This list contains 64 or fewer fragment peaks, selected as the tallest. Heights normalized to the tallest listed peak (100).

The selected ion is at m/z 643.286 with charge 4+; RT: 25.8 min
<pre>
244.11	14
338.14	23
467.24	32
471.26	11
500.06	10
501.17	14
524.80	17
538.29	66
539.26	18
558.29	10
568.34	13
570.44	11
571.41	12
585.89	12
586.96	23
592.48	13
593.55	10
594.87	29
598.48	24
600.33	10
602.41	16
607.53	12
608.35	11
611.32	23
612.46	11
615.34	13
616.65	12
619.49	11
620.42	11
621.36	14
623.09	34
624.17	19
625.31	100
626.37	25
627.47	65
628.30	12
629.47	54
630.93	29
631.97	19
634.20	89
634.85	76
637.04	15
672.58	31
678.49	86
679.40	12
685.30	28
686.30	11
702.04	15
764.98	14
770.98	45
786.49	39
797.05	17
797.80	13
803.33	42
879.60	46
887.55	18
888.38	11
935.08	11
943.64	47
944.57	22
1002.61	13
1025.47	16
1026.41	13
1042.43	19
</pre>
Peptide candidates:
1. YPAVHVYM[Oxidation]DGDHVAGEQM[Oxidation]AEYR | 99%
PTMs: oxidation on M8 and oxidation on M18
Monoisotopic mass: 2569.1002 Da
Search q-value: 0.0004
Observed mass: 2569.115 Da
Order not shown by the fragments: A3-H5, V6-A14, G15-E16, Y21-R22
Assignments:
338.14 → y2
467.24 → y3
538.29 → y4
539.26 → y4 13C
568.34 → b5
678.49 → b18+++
685.30 → y5
686.30 → y5 13C
770.98 → y20+++
786.49 → b14++
803.33 → y21+++
879.60 → b16++
943.64 → b17++

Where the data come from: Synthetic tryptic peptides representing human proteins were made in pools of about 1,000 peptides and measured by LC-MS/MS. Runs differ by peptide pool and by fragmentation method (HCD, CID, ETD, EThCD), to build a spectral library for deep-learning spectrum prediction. Recorded for this sample: run type: standard; material: synthetic tryptic peptide pool. The mass spectrometer used was Orbitrap Fusion ETD, with CID as the fragmentation method. Fragment masses are of low resolution, good to about 0.5 m/z. These are synthetic peptides, not a digest.